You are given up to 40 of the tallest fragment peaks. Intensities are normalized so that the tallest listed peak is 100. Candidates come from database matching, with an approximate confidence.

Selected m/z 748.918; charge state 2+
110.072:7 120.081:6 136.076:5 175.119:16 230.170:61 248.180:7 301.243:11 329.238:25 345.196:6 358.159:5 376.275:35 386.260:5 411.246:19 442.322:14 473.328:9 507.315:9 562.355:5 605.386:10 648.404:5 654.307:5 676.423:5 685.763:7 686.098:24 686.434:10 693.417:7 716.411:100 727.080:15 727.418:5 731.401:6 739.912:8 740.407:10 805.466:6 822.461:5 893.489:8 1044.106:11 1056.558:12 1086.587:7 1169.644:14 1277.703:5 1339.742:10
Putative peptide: (+229.16)-DLVTEALDHVR
Est. probability: 90%
Also possible: n/a
Molecular formula: C62[13C]4H110N17[15N]O21
Explained intensity: 25%
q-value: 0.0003
Source protein: L-seryl-tRNA(Sec) selenium transferase (selA, A0ABX6NFL0)
Peak annotations: immonium H at 110.072, y1 at 175.119, tag ion at 230.170, b1 at 345.196, y3 at 411.246, precursor-18(2+) at 739.912, precursor-17(2+) at 740.407, b8 at 1086.587
Probable second peptide in the scan: (+229.16)-VLYAESVMK(+229.16) (2+, m/z 749.44): y1 at 376.275, b2 at 442.322, y2 at 507.315, b3 at 605.386, b4 at 676.423, y4 at 693.417, b5 at 805.466, y5 at 822.461, y7 at 1056.558, y8 at 1169.644

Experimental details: Organism of origin: Oceanidesulfovibrio marinus. Experimental condition: run type: fraction series; strain: CS1; material: cells. Protein digestion was performed with trypsin. MS2 spectra: HCD, acquired on Q Exactive Plus.